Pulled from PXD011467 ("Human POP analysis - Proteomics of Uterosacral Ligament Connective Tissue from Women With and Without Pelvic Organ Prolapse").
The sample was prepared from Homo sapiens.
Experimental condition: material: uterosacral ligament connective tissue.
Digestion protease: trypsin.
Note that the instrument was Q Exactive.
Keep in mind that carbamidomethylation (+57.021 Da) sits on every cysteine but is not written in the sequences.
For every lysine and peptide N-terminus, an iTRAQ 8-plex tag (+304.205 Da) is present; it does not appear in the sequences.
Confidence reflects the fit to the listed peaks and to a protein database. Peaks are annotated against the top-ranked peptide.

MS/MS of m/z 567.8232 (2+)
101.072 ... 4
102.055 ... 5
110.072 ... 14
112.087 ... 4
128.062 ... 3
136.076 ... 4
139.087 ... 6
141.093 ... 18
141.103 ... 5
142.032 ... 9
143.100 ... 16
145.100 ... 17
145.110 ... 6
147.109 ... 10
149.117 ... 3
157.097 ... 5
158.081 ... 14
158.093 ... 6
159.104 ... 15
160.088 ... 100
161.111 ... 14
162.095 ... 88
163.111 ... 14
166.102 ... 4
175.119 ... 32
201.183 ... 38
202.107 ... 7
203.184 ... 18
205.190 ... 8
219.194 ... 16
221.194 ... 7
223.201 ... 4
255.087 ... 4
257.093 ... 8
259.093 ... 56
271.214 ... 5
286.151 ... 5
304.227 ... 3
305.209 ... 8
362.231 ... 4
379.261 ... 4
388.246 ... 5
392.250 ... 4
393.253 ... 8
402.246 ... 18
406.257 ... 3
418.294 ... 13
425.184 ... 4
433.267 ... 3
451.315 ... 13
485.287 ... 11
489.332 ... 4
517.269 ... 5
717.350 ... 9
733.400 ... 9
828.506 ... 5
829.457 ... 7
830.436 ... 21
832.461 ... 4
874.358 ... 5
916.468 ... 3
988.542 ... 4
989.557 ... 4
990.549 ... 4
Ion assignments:
ion	m/z
y1	175.119
y3	402.246
y4	517.269
y6	717.350
b1	418.294
b2	489.332
b4	733.400
b5	832.461
y1-NH3	158.093
y2-NH3	286.151
immonium Q	101.072
immonium E	102.055
immonium R-NH3	112.087
cleaved tag	305.209
Call: LAEDVQR
Match confidence: 0.90
Formula: C41[13C]7H83N14[15N]O16; Error: -2.5 ppm; Intensity explained: 16%; Bonds covered: 6 of 6; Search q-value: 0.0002; Protein match: EMILIN-1 (EMILIN1, Q9Y6C2); Order taken from the database: none